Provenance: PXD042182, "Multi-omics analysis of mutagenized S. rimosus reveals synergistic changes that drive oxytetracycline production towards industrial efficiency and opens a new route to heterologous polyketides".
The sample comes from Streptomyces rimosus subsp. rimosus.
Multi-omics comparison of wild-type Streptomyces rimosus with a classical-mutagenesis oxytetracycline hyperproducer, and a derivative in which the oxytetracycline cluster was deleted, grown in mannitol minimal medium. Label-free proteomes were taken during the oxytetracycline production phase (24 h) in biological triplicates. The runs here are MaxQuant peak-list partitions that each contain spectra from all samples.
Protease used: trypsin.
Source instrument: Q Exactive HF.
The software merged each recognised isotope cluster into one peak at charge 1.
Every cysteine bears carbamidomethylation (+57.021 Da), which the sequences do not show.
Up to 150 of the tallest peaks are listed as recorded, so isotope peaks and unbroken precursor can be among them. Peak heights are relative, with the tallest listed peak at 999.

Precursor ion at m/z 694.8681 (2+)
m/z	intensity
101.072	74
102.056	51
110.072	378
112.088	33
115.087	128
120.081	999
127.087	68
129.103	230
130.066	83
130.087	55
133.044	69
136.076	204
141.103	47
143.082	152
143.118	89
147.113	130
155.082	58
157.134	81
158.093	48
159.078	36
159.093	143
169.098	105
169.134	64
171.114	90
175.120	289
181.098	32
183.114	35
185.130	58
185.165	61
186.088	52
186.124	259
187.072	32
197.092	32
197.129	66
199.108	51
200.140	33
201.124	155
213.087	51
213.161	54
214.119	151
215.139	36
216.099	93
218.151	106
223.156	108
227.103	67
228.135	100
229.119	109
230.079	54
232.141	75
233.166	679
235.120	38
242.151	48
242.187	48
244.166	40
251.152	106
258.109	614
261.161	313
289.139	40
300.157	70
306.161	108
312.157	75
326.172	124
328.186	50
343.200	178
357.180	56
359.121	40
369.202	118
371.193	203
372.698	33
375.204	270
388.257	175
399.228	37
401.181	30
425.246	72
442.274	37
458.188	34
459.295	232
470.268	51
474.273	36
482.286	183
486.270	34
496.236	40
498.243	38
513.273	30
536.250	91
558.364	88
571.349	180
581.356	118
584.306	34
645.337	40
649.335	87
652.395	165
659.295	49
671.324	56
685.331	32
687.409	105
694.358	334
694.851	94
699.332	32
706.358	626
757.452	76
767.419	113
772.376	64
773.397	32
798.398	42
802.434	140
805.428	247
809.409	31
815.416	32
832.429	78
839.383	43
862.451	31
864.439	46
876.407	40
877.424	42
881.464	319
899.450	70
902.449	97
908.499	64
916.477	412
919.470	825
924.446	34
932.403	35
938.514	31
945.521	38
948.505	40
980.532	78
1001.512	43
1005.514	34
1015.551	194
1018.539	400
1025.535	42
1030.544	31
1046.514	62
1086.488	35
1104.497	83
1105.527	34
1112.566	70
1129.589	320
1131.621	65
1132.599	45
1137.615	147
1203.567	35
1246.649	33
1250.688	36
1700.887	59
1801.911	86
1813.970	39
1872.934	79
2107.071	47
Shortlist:
- AADLVNVGLTEMR - 0.90
Modified residues: none
Formula: C58H101N17O20S
Bonds covered: 10 of 12
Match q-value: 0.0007
Source protein: DNA-directed DNA polymerase (dnaX2, A0ABY3Z2K4)
Organism: Streptomyces rimosus
Order not fixed by the main ion series: T10-E11
Identified fragments:
| m/z | ion |
|---|---|
| 102.056 | E immonium |
| 112.088 | R-NH3 immonium |
| 115.087 | a2 |
| 143.082 | b2 |
| 158.093 | y1-NH3 |
| 175.120 | y1 |
| 258.109 | b3 |
| 300.157 | internal-ADL |
| 306.161 | y2 |
| 328.186 | internal-DLV |
| 343.200 | a4 |
| 371.193 | b4 |
| 399.228 | internal-ADLV |
| 536.250 | y4 |
| 584.306 | b6 |
| 649.335 | y5 |
| 706.358 | y6 |
| 805.428 | y7 |
| 902.449 | y8-NH3 |
| 919.470 | y8 |
| 1001.512 | y9-NH3 |
| 1018.539 | y9 |
| 1131.621 | y10 |
| 1246.649 | y11 |